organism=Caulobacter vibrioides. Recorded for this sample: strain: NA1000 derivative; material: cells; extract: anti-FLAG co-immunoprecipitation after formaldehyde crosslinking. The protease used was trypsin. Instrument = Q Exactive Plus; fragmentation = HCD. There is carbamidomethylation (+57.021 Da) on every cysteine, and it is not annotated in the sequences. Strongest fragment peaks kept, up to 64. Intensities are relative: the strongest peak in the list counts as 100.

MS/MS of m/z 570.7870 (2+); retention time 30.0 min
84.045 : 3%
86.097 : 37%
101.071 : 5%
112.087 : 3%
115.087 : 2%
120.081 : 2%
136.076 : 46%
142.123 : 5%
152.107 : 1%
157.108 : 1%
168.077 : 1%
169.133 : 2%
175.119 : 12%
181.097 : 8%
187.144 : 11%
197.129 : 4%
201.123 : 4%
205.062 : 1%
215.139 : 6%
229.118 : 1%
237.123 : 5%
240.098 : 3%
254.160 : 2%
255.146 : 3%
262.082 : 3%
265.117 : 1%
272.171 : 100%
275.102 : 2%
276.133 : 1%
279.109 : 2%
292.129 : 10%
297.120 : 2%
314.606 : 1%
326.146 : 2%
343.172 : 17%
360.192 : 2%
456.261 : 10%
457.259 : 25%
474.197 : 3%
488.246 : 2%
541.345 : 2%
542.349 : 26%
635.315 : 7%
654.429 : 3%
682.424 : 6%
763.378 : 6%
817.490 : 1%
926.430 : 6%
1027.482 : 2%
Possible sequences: {"LTYQFTDPR": "secure"}
Mods: none | Molecular formula: C52H77N13O16 | Matched intensity: 68% | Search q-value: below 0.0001 | Protein match: Acylamino-acid-releasing enzyme (CCNA_03839, A0A0H3CEH6) | Location: 331-339 | Observed mass: 1139.559 Da | Order not fixed by the main ion series: T6-D7
Assignments:
84.045  Q-NH3 immonium
86.097  L/I immonium
101.071  Q immonium
112.087  R-NH3 immonium
120.081  F immonium
136.076  Y immonium
157.108  y1-H2O
175.119  y1
187.144  a2
197.129  b2-H2O
215.139  b2
237.123  int(TY-CO)
254.160  y2-H2O
255.146  y2-NH3
265.117  int(TY)
272.171  y2
276.133  int(QF)
292.129  int(YQ)
360.192  b3-H2O
488.246  y4
635.315  y5
763.378  y6
926.430  y7
1027.482  y8